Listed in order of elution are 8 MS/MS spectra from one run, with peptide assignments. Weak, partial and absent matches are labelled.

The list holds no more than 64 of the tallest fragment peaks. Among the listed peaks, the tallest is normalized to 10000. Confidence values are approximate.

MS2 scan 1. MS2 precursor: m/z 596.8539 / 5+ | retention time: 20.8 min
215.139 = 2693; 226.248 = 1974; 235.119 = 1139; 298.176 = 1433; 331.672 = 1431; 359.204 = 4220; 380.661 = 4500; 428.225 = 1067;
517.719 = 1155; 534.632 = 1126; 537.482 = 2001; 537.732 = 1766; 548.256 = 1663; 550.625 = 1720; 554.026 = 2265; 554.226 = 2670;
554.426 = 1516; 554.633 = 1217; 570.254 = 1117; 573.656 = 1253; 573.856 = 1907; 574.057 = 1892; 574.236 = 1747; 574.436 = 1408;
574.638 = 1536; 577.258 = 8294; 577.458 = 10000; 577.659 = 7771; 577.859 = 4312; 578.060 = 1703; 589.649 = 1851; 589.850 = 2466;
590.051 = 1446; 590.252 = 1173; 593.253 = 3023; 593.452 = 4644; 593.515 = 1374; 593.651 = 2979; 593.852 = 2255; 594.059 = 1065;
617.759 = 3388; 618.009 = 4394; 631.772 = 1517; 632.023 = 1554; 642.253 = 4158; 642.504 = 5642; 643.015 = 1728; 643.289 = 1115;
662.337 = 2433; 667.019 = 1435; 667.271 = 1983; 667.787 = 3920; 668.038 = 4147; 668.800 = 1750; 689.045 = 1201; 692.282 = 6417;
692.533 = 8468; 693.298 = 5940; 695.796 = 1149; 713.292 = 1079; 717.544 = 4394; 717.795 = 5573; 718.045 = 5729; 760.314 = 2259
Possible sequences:
1) LTTVHSDNNNRNEFS[+79.9663]HHHPHS[+79.9663]PSR (prob. 40%)
2) LTTVHS[+79.9663]DNNNRNEFSHHHPHS[+79.9663]PSR (prob. 30%)
3) LTT[+79.9663]VHSDNNNRNEFSHHHPHS[+79.9663]PSR (prob. 15%)
4) something else (prob. 15%)
Protein match: (thale cress) hypothetical protein (At5g64850, A0A178UD07)
Marked peaks, taking the likeliest candidate:
577.458: p-H3PO4⁵⁺+i
577.258: p-H3PO4⁵⁺
577.659: p-H3PO4⁵⁺+2i
593.452: p-NH3⁵⁺
380.661: y6²⁺
577.859: p-H3PO4⁵⁺+3i
359.204: y3
593.253: p-H2O⁵⁺
593.651: p-NH3⁵⁺+i
215.139: b2
554.226: y22⁵⁺+i
662.337: y6-H3PO4
554.026: y22⁵⁺
760.314: y6
593.852: p-NH3⁵⁺+2i
574.236: y23⁵⁺
548.256: b14³⁺
574.638: y23⁵⁺+2i
554.426: y22⁵⁺+2i
298.176: b3-H2O
331.672: y6-H3PO4²⁺
574.436: y23⁵⁺+i
517.719: y8²⁺
428.225: y4-H3PO4

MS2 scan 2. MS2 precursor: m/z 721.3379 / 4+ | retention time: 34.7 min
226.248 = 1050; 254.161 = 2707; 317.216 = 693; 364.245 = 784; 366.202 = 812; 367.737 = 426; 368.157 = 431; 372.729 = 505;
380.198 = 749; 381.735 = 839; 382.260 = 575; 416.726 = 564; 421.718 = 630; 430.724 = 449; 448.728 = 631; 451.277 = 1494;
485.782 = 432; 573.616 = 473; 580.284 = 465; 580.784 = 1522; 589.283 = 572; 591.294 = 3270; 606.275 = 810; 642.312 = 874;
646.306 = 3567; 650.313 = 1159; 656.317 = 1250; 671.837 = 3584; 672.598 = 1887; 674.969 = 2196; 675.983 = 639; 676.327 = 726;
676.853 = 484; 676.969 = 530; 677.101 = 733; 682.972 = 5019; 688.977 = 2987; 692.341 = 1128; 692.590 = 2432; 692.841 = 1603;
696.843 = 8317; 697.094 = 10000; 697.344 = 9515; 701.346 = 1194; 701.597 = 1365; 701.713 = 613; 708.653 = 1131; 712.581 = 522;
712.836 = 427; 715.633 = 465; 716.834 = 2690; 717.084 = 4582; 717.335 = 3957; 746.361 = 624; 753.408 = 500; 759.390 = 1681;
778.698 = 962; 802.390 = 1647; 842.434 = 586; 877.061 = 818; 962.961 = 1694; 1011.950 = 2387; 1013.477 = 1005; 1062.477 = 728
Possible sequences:
1) RPKS[+79.9663]PITPSGYNRS[+79.9663]PSTHIGHNYR (prob. 70%)
2) RPKS[+79.9663]PITPS[+79.9663]GYNRSPSTHIGHNYR (prob. 15%)
3) something else (prob. 15%)
Marked peaks, taking the likeliest candidate:
697.094: p-H3PO4⁴⁺+i
697.344: p-H3PO4⁴⁺+2i
696.843: p-H3PO4⁴⁺
717.084: p-NH3⁴⁺
717.335: p-NH3⁴⁺+i
646.306: b5
591.294: y10²⁺
254.161: b2
716.834: p-H2O⁴⁺
1011.950: y17²⁺
674.969: y17³⁺
962.961: y17-H3PO4²⁺
759.390: b6
802.390: b14-H3PO4²⁺
451.277: b4-H3PO4
708.653: b18³⁺
1013.477: b18-H3PO4²⁺
778.698: y20³⁺
381.735: b7-H3PO4²⁺
877.061: y22³⁺
364.245: b3-H2O
380.198: b6²⁺
1062.477: b18²⁺
448.728: y7²⁺
421.718: b7-H2O²⁺
842.434: b7-H2O
382.260: b3
589.283: y4
430.724: b7²⁺

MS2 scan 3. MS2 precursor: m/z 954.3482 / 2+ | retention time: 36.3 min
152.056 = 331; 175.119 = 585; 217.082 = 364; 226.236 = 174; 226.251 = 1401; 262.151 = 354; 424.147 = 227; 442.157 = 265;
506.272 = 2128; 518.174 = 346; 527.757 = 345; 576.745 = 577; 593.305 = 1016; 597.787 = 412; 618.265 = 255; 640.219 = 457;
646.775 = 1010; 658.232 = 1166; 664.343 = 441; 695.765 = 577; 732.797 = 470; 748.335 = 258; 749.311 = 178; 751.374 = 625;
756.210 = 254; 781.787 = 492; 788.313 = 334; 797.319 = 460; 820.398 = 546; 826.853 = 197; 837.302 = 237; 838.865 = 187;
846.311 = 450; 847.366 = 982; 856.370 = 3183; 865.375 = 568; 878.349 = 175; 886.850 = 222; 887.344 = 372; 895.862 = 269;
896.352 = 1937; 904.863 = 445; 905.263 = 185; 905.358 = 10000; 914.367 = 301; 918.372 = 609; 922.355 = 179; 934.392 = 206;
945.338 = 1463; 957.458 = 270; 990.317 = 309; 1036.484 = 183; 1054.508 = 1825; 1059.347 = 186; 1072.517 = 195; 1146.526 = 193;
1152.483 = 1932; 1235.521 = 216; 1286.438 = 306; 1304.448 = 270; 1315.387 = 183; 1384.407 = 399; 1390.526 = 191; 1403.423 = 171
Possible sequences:
1) SEEGDGT[+79.9663]PHS[+79.9663]SASPFSR (prob. 98%)
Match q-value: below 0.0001
Marked peaks:
905.358: p-H3PO4²⁺
506.272: y4
1152.483: y10
1054.508: y10-H3PO4
945.338: p-H2O²⁺
658.232: b7-H3PO4
593.305: y5
646.775: y12-H3PO4²⁺
751.374: y7
918.372: y8
175.119: y1
695.765: y12²⁺
576.745: y10²⁺
820.398: y8-H3PO4
781.787: y14²⁺
732.797: y14-H3PO4²⁺
797.319: y15-H3PO4²⁺
846.311: y15²⁺
664.343: y6
1384.407: b13-H2O
217.082: b2
262.151: y2
518.174: b5
527.757: y10-H3PO4²⁺
990.317: b9
957.458: y9-H3PO4
1304.448: b13-H3PO4
618.265: y11-H3PO4²⁺
756.210: b7
837.302: y15-H2O²⁺
1235.521: y11-H3PO4
1390.526: y12
1059.347: b10-H3PO4
1315.387: b12

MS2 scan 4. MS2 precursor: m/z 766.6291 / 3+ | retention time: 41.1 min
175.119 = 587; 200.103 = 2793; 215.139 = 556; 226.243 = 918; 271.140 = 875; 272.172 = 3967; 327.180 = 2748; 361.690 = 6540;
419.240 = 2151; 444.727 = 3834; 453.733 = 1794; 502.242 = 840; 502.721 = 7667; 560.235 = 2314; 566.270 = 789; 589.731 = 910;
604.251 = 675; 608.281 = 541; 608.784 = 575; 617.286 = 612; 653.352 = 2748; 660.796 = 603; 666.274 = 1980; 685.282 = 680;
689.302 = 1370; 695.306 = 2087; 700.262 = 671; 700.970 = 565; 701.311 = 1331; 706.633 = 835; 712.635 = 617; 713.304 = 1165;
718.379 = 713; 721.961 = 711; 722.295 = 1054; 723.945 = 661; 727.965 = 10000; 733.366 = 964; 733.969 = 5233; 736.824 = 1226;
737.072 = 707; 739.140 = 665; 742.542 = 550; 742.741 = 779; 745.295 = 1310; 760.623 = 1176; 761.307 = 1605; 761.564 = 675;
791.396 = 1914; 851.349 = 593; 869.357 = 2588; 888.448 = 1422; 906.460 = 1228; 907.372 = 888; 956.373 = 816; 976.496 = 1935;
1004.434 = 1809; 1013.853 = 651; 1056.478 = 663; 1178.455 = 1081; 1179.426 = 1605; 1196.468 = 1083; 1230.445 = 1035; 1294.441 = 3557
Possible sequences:
1) GAAASAHM[+15.9949]SS[+79.9663]PDDPSS[+79.9663]PHFPR (prob. 50%)
2) GAAASAHM[+15.9949]S[+79.9663]SPDDPSS[+79.9663]PHFPR (prob. 35%)
3) GAAASAHM[+15.9949]SS[+79.9663]PDDPS[+79.9663]SPHFPR (prob. 5%)
4) GAAASAHM[+15.9949]S[+79.9663]SPDDPS[+79.9663]SPHFPR (prob. 5%)
Marked peaks, taking the likeliest candidate:
502.721: y8²⁺
361.690: y6-H3PO4²⁺
733.969: p-H3PO4³⁺
272.172: y2
1294.441: b13
200.103: b3
327.180: y5²⁺
653.352: y5
869.357: b10-H3PO4
560.235: y9²⁺
419.240: y3
666.274: y11²⁺
1004.434: y8
453.733: y8-H3PO4²⁺
745.295: p-CH4SO³⁺
906.460: y8-H3PO4
760.623: p-H2O³⁺
713.304: b8
1196.468: b13-H3PO4
1230.445: b13-CH4SO
271.140: b4
566.270: b7
700.262: y18³⁺
723.945: y19³⁺
1013.853: b19²⁺
617.286: y11-H3PO4²⁺
175.119: y1

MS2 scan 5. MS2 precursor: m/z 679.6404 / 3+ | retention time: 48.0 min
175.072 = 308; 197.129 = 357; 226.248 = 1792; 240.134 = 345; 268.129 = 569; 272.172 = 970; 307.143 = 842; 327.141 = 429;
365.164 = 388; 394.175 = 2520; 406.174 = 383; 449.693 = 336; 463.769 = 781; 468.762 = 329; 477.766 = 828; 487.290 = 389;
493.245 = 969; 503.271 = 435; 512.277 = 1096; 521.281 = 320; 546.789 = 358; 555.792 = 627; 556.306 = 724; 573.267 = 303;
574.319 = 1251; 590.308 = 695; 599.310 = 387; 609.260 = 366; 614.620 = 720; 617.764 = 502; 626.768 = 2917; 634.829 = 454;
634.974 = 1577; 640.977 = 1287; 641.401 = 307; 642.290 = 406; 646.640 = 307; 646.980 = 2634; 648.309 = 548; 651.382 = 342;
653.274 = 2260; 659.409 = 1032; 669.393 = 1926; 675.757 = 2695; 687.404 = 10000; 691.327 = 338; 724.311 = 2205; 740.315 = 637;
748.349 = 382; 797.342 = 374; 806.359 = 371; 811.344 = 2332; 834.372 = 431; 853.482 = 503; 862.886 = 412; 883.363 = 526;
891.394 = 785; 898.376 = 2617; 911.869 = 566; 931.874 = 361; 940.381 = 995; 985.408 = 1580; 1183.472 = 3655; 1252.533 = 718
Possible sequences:
1) KGTLSSIPS[+79.9663]TSSSAC[+57.0215]VSC[+57.0215]K (prob. 95%)
2) KGTLSSIPST[+79.9663]SSSAC[+57.0215]VSC[+57.0215]K (prob. 5%)
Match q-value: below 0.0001
Marked peaks, taking the likeliest candidate:
687.404: b7
626.768: y12-H3PO4²⁺
675.757: y12²⁺
646.980: p-H3PO4³⁺
898.376: y8
394.175: y3
811.344: y7
653.274: y5
724.311: y6
669.393: b7-H2O
985.408: y9
574.319: b6
659.409: a7
493.245: y4
307.143: y2
477.766: b10-H3PO4²⁺
556.306: b6-H2O
1252.533: y12-H3PO4
853.482: b9-H3PO4
327.141: y5²⁺
487.290: b5
406.174: y7²⁺
449.693: y8²⁺
521.281: b11-H3PO4²⁺
175.072: internal SS

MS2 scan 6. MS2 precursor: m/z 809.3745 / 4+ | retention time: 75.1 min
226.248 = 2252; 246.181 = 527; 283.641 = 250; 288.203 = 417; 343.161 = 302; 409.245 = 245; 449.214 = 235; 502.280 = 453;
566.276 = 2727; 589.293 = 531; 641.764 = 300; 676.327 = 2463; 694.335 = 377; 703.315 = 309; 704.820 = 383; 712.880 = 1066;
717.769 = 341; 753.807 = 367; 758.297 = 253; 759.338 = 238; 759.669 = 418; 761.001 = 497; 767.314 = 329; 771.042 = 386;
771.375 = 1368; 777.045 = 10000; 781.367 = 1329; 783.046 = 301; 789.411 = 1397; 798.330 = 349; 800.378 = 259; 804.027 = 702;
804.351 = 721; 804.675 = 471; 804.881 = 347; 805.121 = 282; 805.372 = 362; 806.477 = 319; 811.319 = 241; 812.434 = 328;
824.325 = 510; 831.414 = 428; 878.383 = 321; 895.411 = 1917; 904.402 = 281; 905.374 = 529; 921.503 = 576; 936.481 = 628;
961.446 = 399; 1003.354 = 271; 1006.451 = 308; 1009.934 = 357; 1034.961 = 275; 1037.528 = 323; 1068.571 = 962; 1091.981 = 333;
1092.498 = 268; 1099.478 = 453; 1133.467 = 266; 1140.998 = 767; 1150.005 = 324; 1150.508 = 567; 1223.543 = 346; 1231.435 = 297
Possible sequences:
1) VYAHAHDYHINSISNSSDGETFISADDLR (prob. 90%)
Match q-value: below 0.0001
Marked peaks:
676.327: y6
789.411: y7
1140.998: b21-H2O²⁺
936.481: y8
1150.508: b21²⁺+i
589.293: y5
1099.478: b20²⁺
288.203: y2
704.820: b12²⁺
805.372: p-NH3⁴⁺+i
804.881: b14²⁺
1223.543: b22²⁺
1150.005: b21²⁺
1037.528: y9
1006.451: b18²⁺
805.121: p-NH3⁴⁺
1034.961: b19²⁺

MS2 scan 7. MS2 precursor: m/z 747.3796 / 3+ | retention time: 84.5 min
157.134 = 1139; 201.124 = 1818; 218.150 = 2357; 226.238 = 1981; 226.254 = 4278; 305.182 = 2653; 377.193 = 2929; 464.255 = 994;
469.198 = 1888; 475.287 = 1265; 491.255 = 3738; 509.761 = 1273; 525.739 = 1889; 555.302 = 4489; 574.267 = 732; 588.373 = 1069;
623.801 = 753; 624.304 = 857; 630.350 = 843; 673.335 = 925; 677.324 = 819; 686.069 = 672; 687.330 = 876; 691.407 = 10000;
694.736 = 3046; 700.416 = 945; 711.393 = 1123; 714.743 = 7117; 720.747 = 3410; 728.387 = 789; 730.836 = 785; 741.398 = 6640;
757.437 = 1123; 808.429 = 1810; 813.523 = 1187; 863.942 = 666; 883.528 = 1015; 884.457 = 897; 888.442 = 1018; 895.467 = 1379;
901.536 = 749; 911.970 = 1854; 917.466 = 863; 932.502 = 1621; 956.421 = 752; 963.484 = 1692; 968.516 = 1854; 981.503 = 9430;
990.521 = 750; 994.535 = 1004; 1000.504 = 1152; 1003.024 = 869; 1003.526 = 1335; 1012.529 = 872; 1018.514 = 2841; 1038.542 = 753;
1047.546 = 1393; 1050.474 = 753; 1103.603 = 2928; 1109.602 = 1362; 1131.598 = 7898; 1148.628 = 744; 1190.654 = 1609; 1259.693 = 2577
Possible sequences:
1) DRRNS[+79.9663]LDIPVVSPEPNVPR (prob. 90%)
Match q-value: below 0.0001
Marked peaks:
525.739: b8²⁺
469.198: b7²⁺
808.429: y7
1190.654: y11
895.467: y8
994.535: y9
673.335: b11²⁺
624.304: b10²⁺+i
1050.474: b8
623.801: b10²⁺
1148.628: b10-H3PO4
574.267: b9²⁺

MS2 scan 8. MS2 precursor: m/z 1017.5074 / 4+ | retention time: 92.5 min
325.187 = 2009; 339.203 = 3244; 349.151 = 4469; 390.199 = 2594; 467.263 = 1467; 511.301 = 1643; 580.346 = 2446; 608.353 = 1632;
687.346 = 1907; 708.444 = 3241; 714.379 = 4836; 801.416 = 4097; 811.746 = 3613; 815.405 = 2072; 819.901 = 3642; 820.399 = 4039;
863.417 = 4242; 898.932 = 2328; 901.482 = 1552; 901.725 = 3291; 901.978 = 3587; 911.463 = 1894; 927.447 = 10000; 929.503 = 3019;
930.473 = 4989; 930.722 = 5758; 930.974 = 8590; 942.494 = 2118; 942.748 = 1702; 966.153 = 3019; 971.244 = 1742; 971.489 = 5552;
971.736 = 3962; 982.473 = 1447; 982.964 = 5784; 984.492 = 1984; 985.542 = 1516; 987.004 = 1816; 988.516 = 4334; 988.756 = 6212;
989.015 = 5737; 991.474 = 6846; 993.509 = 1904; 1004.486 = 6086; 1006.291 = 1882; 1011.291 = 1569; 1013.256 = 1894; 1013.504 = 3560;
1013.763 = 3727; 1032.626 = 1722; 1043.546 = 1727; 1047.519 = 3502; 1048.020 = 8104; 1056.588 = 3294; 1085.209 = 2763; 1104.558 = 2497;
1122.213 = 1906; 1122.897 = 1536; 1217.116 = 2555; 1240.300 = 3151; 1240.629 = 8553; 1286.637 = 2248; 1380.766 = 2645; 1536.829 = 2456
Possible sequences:
1) ANYPLQQLKPGAVSS[+79.9663]PQLLQGASPQM[+15.9949]SQHLSPQVDQK (prob. 80%)
2) ANYPLQQLKPGAVS[+79.9663]SPQLLQGASPQM[+15.9949]SQHLSPQVDQK (prob. 10%)
Marked peaks, taking the likeliest candidate:
927.447: y17²⁺
930.974: y34⁴⁺+2i
1240.629: y34³⁺+i
1048.020: y19²⁺
991.474: y18²⁺
1004.486: y28³⁺
982.964: y18-NH3²⁺
930.722: y34⁴⁺+i
971.489: y35⁴⁺+i
930.473: y34⁴⁺
714.379: y6
349.151: b3
863.417: y15²⁺
801.416: y7
820.399: y14²⁺+i
971.736: y35⁴⁺+2i
1013.763: p-NH3⁴⁺+2i
819.901: y14²⁺
811.746: y22³⁺
1013.504: p-NH3⁴⁺+i
1056.588: b9
339.203: internal PLQ
708.444: internal PLQQLK
1240.300: y34³⁺
1380.766: b13
390.199: y3
1217.116: y22²⁺
1104.558: y20²⁺
1536.829: b15-H3PO4
580.346: internal PLQQL
898.932: y16²⁺
815.405: b7
325.187: internal PQV
687.346: b6
911.463: b8-NH3
1013.256: p-NH3⁴⁺
987.004: b18²⁺
971.244: y35⁴⁺
1043.546: b19²⁺
467.263: internal PLQQ
982.473: y18-H2O²⁺

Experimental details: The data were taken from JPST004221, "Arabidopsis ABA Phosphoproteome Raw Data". Taxon: Arabidopsis thaliana. Conditions of this sample: strain: Col-0; genotype: wild type; material: shoot; treatment: abscisic acid (ABA); dose: 50 µM; time: 90 min; extract: phosphopeptide enrichment (HAMMOC). Protease used: trypsin. Measured on Q Exactive (HCD).